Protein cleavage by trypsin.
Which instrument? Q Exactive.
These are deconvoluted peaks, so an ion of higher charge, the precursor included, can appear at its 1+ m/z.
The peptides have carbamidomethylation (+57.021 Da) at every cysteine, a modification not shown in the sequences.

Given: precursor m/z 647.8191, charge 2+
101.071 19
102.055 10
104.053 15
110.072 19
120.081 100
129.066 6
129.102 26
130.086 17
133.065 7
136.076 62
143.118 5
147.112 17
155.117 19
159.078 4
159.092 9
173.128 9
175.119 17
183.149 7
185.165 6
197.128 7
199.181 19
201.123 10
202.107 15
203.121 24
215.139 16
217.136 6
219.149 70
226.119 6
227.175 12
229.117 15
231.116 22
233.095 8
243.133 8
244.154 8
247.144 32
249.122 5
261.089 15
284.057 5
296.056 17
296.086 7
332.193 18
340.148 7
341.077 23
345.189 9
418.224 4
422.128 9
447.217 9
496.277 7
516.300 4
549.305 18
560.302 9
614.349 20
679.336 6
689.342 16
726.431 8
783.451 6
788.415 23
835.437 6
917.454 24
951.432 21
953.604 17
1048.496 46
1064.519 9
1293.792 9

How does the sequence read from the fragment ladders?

Since the precursor at m/z 647.8191 has charge 2+, its neutral mass is 1293.624 Da.

The y ladder begins at 19.018 (water plus a proton) and is read from the C-terminus:
y1 147.112: +128.094 = K
y3 332.193: +185.081 = perhaps A + N, or G + Q (order unknown)
y4 447.217: +115.024 = D
y5 560.302: +113.085 = L/I
y6 689.342: +129.040 = E
y7 788.415: +99.073 = V
y8 917.454: +129.039 = E
y9 1048.496: +131.042 = M
Intact peptide (MH+) less the final y ion: 246.13 = perhaps F + V (order unknown)

From these steps alone: [246.13]MEVELD[185.081]K. Leu and Ile weigh the same, so both are written L.

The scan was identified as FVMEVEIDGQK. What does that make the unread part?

The gap of 246.13 is FV, calculated 246.137.
The gap of 185.081 is GQ, calculated 185.080.
Whole peptide: calculated 1293.627 Da, measured 1293.624.

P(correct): 99%
Annotated peaks: [(147.112, "y1"), (332.193, "y3"), (447.217, "y4"), (560.302, "y5"), (689.342, "y6"), (788.415, "y7"), (917.454, "y8"), (1048.496, "y9"), (247.144, "b2"), (129.102, "y1-H2O"), (130.086, "y1-NH3"), (219.149, "a2"), (101.071, "imm Q"), (102.055, "imm E"), (104.053, "imm M"), (120.081, "imm F")]